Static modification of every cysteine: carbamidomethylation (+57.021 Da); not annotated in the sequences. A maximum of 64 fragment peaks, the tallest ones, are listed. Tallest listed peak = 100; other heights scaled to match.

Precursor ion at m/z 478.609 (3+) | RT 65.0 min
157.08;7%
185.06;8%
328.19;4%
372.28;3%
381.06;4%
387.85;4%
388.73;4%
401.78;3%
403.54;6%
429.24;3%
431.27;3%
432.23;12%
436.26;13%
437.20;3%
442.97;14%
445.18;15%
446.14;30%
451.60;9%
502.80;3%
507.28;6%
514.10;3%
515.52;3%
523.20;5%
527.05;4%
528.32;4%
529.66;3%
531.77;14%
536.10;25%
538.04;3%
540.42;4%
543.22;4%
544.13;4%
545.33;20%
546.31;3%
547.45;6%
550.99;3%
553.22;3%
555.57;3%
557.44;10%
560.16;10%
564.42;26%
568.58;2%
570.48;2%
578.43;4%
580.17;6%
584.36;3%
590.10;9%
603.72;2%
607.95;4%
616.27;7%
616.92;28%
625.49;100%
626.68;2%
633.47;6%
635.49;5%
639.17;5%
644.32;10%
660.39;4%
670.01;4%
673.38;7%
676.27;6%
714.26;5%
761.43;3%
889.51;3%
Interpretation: ALAKLYTQLRQE
Match confidence: 99%
Modifications: none | Molecular formula: C64H108N18O19 | Calculated mass: 1432.8038 Da | Explained intensity: 38% | Bonds covered: 7 of 11 | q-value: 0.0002 | Protein match: Endocytosis protein end4 (end4, Q9P6L5) | Residues: 493-504 | Precursor neutral mass: 1432.805 Da | Order taken from the database: A1-L2, K4-Y6, R10-Q11
Ion assignments: y10++ 625.49, y4+ 545.33, b8++ 445.18, b8-H2O++ 436.26, y3+ 432.23, b11++ 644.32, y9++ 590.10, b2+ 185.06, y5+ 673.38, b6+ 660.39, y4+ isotope 546.31, b7+ 761.43, b8+ 889.51

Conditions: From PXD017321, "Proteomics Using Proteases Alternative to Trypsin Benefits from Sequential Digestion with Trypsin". Sample from Schizosaccharomyces pombe OY26. Which instrument and fragmentation? LTQ Orbitrap Elite and CID. The fragment scans are low resolution (about ±0.5 m/z).